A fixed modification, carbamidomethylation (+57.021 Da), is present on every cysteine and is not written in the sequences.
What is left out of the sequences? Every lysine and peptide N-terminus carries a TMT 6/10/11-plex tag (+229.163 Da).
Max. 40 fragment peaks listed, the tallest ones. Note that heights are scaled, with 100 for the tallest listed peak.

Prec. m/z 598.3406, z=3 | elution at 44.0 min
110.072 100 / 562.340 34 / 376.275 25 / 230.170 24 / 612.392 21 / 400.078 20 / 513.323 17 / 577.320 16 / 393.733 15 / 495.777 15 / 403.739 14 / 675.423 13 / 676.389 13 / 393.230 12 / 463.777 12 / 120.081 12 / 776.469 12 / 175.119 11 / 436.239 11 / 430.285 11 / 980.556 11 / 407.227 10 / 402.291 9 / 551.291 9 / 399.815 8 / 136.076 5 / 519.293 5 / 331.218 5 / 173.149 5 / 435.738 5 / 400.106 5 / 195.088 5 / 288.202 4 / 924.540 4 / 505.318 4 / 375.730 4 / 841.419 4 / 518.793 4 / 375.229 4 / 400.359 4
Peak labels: 376.28 y1+, 505.32 y2+, 562.34 y3+, 675.42 y4+, 776.47 y5+, 980.56 y7+, 331.22 b1+, 430.29 b2+, 577.32 b3+, 676.39 b4+, 407.23 b5++, 435.74 b6++, 513.32 b3-CH4SO+, 612.39 b4-CH4SO+, 402.29 a2+, 195.09 internal HG, 110.07 imm(H), 120.08 imm(F), 230.17 tag ion
Ranked matches:
1. TVM(ox)VHGFTLGEK | 0.99
Formula: C75[13C]8H135N17[15N]2O22S
Theoretical neutral mass: 1791.9959 Da
Mass error: +2.3 ppm
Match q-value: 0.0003
Protein match: Isoleucine--tRNA ligase, mitochondrial (Iars2, A0A0G2K261)
Residues: 650-661
Organism: Rattus norvegicus
Stretches of unproven order: none

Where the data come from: The sample is from Rattus norvegicus. Proteins were cut into peptides with trypsin. Fragment spectra were generated by HCD and measured on Q Exactive.